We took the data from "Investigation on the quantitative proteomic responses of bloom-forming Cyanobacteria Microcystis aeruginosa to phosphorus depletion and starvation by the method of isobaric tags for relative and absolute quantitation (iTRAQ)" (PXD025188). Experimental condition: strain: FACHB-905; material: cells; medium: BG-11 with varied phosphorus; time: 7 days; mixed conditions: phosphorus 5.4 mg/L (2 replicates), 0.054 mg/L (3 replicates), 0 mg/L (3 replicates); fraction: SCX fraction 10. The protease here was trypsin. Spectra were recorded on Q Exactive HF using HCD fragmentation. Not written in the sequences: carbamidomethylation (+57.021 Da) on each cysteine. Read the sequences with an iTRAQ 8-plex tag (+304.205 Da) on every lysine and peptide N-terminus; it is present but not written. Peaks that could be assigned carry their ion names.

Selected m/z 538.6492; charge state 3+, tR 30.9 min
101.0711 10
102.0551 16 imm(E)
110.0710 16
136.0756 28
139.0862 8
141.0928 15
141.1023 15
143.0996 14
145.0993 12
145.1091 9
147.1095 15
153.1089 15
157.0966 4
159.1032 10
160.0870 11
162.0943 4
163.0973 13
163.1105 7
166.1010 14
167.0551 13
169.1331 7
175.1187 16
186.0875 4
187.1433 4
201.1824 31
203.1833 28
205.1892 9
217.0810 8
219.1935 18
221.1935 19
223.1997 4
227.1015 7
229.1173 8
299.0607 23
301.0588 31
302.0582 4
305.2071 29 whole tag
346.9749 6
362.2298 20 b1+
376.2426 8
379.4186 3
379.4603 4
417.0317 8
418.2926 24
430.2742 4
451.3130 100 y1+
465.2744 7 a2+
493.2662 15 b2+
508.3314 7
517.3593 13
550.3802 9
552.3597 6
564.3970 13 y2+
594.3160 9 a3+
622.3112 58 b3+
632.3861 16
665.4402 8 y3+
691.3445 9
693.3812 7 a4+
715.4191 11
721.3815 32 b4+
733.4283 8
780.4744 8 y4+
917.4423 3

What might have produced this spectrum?
GMEVIDTIK [99%]

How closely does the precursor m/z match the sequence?
The calculated m/z comes out at 538.6513, for an error of -3.8 ppm.

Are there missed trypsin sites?
None present.

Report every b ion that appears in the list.
b1, b2, b3 and b4.

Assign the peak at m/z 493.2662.
That's b2+ at m/z 493.2662, in other words the first 2 residues (GM), charge 1+.